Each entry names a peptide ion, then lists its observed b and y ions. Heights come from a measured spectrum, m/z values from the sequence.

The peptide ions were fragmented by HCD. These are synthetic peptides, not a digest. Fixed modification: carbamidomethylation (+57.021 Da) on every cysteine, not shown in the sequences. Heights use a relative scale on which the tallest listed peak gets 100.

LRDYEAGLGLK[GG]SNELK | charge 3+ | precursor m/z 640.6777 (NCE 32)
147.11 21 y1
260.20 17 y2
270.19 2 b2
339.17 3 b5^2+
374.68 2 b6^2+
385.22 3 b3
389.24 7 y3
403.20 4 b7^2+
416.73 12 y6^2+
459.74 3 b8^2+
473.27 15 y7^2+
488.25 3 b9^2+
501.78 13 y8^2+
503.28 8 y4
548.28 6 b4
558.32 5 y9^2+
590.31 47 y5
665.86 2 b11^2+
677.33 25 b5
748.36 12 b6
766.40 2 b13^2+
805.38 100 b7
830.92 3 b14^2+
832.45 49 y6
918.47 29 b8
945.54 16 y7
975.49 43 b9
1002.56 42 y8
1088.57 18 b10
1115.64 2 y9
1172.66 4 y10

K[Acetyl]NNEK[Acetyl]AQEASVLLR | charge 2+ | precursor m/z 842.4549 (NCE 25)
175.12 22 y1
285.16 38 b2
288.20 23 y2
399.20 18 b3
401.29 54 y3
500.36 17 y4
528.24 38 b4
587.39 39 y5
658.42 36 y6
698.35 30 b5
700.38 10 y12^2+
757.40 4 y13^2+
769.38 18 b6
787.47 38 y7
897.44 12 b7
915.53 59 y8
986.56 100 y9
1026.49 12 b8
1097.52 10 b9
1156.67 51 y10
1184.55 2 b10
1283.62 6 b11
1285.71 29 y11
1396.71 5 b12
1399.75 43 y12
1509.79 5 b13
1513.80 6 y13

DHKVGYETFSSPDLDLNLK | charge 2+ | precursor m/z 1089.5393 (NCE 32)
147.11 10 y1
253.09 100 b2
260.20 14 y2
374.24 24 y3
381.19 41 b3
480.26 50 b4
487.32 30 y4
537.28 12 b5
602.35 15 y5
700.34 11 b6
715.43 22 y6
732.33 7 b13^2+
788.87 4 b14^2+
829.38 9 b7
846.38 11 b15^2+
902.92 4 b16^2+
927.51 38 y8
930.43 5 b8
959.94 3 b17^2+
963.50 14 y17^2+
1014.55 17 y9
1032.03 9 y18^2+
1077.50 7 b9
1101.58 18 y10
1164.53 6 b10
1248.65 13 y11
1251.56 8 b11
1349.69 16 y12
1463.64 6 b13
1478.74 11 y13
1641.80 3 y14
1691.75 5 b15
1698.82 21 y15
1797.89 13 y16

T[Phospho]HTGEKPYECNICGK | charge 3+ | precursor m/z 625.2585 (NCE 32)
147.11 42 y1
204.13 55 y2
319.08 7 b2
364.16 72 y3
477.25 16 y4
570.74 77 y9^2+
591.29 25 y5
634.79 14 y10^2+
727.82 35 y12^2+
751.32 66 y6
778.35 100 y13^2+
880.37 67 y7
1043.43 41 y8
1140.48 70 y9

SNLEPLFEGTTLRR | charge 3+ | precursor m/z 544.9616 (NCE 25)
202.08 19 b2
315.17 7 b3
444.21 3 b4
490.27 2 y8^2+
546.81 2 y9^2+
595.34 100 y10^2+
659.86 27 y11^2+
716.40 33 y12^2+

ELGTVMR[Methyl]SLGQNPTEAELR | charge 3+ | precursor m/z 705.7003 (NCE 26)
175.12 2 y1
243.13 14 b2
288.20 9 y2
401.20 2 b4
408.22 59 y7^2+
417.25 2 y3
465.24 14 y8^2+
488.28 14 y4
593.82 2 b11^2+
614.32 2 y11^2+
617.33 13 y5
650.84 9 b12^2+
718.37 19 y6
742.89 8 y13^2+
808.41 26 y14^2+
815.43 95 y7
857.95 25 y15^2+
908.47 11 y16^2+
929.47 27 y8
936.98 100 y17^2+
1001.54 11 b9
1058.57 10 b10
1114.55 9 y10
1186.62 10 b11
1300.67 12 b12

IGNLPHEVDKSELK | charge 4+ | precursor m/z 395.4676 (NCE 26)
147.11 7 y1
171.11 4 b2
260.20 12 y2
285.16 8 b3
302.69 3 y5^2+
360.20 2 y6^2+
362.19 1 y9^3+
394.54 8 y10^3+
409.73 2 y7^2+
432.24 5 y11^3+
470.25 3 y12^3+
474.26 4 y8^2+
476.27 7 y4
489.26 28 y13^3+
542.79 27 y9^2+
591.31 100 y10^2+
647.85 14 y11^2+
719.39 3 y6
818.46 2 y7
947.50 5 y8

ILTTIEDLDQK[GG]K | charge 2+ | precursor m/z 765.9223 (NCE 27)
147.11 17 y1
227.18 39 b2
328.22 13 b3
389.25 7 y2
429.27 16 b4
517.31 14 y3
542.35 10 b5
551.79 6 y8^2+
632.34 20 y4
652.84 64 y10^2+
709.38 16 y11^2+
745.42 18 y5
860.45 42 y6
989.49 100 y7
1102.57 35 y8
1203.62 39 y9
1304.67 69 y10

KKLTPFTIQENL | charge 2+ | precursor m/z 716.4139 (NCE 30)
132.10 19 y1
246.14 58 y2
257.20 19 b2
375.19 19 y3
465.29 8 b8^2+
471.33 100 b4
503.25 31 y4
529.32 31 b9^2+
593.85 62 b10^2+
650.87 65 b11^2+
715.45 27 b6
717.38 12 y6
816.50 35 b7
929.58 88 b8
961.50 50 y8
1057.64 58 b9
1186.68 69 b10
1300.73 12 b11

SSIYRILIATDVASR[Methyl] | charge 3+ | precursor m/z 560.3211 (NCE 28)
175.07 13 b2
189.13 9 y1
276.17 12 y2
288.16 3 b3
304.16 7 b5^2+
331.68 6 y6^2+
347.20 60 y3
360.71 10 b6^2+
367.20 3 y7^2+
417.25 22 b7^2+
446.27 61 y4
473.79 8 b8^2+
559.83 8 b10^2+
561.30 78 y5
607.32 20 b5
614.87 6 y11^2+
662.35 90 y6
696.40 56 y12^2+
702.40 2 b13^2+
720.40 49 b6
733.38 96 y7
752.95 53 y13^2+
796.46 8 y14^2+
833.49 100 b7
846.47 37 y8
946.57 64 b8
1017.61 36 b9
1118.66 2 b10
1233.68 13 b11